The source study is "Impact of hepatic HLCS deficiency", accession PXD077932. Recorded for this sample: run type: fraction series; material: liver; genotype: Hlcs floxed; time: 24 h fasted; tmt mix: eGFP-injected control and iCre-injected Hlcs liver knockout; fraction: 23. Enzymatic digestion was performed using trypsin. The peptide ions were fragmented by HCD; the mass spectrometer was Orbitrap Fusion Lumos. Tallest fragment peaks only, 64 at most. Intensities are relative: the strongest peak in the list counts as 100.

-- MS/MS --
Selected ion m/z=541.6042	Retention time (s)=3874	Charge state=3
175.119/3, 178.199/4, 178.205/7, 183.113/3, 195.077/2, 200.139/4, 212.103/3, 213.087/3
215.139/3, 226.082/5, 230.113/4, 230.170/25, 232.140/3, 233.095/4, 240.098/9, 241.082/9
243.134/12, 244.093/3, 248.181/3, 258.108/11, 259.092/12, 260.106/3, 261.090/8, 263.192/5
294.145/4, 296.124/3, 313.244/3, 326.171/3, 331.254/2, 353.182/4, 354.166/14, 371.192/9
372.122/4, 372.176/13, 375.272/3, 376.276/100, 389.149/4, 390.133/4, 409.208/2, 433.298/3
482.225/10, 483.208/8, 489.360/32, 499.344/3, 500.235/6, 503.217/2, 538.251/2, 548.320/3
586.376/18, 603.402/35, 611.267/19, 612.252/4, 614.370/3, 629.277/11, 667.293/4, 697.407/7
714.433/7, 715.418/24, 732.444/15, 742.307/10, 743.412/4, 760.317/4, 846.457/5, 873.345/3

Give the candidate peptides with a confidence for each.
QELEEMMENLK[TMT6plex]
P(correct): 99%
Other candidates: none in contention

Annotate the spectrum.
[(215.139, "internal EL-CO"), (226.082, "internal EN-H2O"), (230.113, "a2"), (230.170, "cleaved tag"), (233.095, "internal EM-CO"), (240.098, "b2-H2O"), (241.082, "b2-NH3"), (243.134, "internal EL"), (244.093, "internal EN"), (258.108, "b2"), (259.092, "internal EE"), (261.090, "internal EM"), (353.182, "b3-H2O"), (354.166, "b3-NH3"), (371.192, "b3"), (372.122, "internal EEM-H2O"), (372.176, "internal ELE"), (376.276, "y1"), (390.133, "internal EEM"), (482.225, "b4-H2O"), (483.208, "b4-NH3"), (489.360, "y2"), (500.235, "b4"), (503.217, "internal LEEM"), (586.376, "y3-NH3"), (603.402, "y3"), (611.267, "b5-H2O"), (612.252, "b5-NH3"), (629.277, "b5"), (714.433, "y4-H2O"), (715.418, "y4-NH3"), (732.444, "y4"), (742.307, "b6-H2O"), (760.317, "b6"), (846.457, "y5-NH3"), (873.345, "b7-H2O")]

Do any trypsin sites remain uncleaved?
Missed cleavages: none.

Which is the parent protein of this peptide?
UDP-glucuronosyltransferase (Ugt1a5, B2RT14), residues 83 to 93.